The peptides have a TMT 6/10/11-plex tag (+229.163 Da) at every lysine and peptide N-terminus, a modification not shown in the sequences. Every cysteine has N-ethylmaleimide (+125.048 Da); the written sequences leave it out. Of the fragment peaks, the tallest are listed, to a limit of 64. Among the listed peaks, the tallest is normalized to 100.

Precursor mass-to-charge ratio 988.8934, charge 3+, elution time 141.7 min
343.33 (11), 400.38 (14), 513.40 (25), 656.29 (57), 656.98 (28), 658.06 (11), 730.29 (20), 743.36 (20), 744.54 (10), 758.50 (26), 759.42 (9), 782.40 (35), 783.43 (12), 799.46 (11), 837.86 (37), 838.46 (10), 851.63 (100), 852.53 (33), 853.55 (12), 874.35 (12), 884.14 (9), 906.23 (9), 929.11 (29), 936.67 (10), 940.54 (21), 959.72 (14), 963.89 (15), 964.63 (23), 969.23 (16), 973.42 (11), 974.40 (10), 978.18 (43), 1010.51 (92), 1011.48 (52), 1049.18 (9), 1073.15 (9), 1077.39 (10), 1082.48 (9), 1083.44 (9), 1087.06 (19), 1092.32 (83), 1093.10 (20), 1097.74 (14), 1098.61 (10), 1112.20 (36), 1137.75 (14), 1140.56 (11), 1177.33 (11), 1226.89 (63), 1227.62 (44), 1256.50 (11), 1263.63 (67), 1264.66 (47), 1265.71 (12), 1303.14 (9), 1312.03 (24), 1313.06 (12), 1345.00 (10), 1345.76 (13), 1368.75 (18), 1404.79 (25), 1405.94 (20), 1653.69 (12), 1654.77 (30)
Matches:
* IGIPGDKGDFGWPGVPGLPGFPGIR (prob. 0.90)
PTMs: only the fixed ones
Molecular formula: C135[13C]8H216N32[15N]2O34
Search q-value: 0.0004
From protein: Collagen alpha-2(IV) chain (Col4a2, P08122)
Position in protein: 1164-1188
Taxon: Mus musculus
Measured neutral mass: 2963.658 Da
Residues the ladder does not order: G2-I3, P4-D6, K7-D9, F10-G11, P13-V15, P16-L18, P19-R25
Peak labels: 743.36 = y7, 1010.51 = y10, 1263.63 = y13, 1092.32 = y19(2+), 1226.89 = y22(2+), 1312.03 = y24(2+), 343.33 = b1, 513.40 = b3, 782.40 = b6, 656.29 = b9(2+), 758.50 = b11(2+), 851.63 = b12(2+), 978.18 = b15(2+), 838.46 = y8-H2O, 1140.56 = y20-H2O(2+), 969.23 = b15-H2O(2+), 744.54 = y7 iso1, 783.43 = b6 iso1, 1011.48 = y10 iso1, 1264.66 = y13 iso1

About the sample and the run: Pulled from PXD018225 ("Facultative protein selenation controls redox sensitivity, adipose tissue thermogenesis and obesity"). Organism: Mus musculus. Proteins were subjected to digestion with trypsin. Peptides were fragmented with CID and the spectra were recorded on LTQ Orbitrap Velos. Low-resolution MS/MS; allow 0.5 m/z on fragment masses.